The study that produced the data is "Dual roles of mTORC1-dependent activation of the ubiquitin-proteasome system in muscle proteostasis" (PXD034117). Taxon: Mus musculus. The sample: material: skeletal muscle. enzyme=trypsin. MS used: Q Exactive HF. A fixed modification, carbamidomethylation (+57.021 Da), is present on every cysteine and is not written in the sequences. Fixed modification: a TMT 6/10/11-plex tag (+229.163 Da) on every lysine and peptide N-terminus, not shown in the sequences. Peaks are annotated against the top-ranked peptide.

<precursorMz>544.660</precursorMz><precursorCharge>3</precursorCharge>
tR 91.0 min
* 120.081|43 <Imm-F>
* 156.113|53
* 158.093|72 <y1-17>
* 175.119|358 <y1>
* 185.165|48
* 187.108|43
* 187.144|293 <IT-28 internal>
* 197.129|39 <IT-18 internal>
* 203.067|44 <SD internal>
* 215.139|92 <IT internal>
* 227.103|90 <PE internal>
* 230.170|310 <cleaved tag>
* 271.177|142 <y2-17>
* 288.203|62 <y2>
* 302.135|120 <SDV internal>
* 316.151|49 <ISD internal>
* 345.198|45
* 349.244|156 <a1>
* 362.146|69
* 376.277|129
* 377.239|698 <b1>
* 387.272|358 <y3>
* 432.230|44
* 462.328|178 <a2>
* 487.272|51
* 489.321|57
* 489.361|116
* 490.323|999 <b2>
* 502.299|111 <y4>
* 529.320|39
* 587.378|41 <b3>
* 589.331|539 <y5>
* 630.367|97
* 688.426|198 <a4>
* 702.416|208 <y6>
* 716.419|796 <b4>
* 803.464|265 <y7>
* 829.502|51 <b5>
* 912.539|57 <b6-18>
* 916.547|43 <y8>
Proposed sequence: FIPEITISDVLR
Confidence in the match: 99%
Modified residues: only the fixed ones
Monoisotopic mass: 1630.9497 Da
Matched intensity: 89%
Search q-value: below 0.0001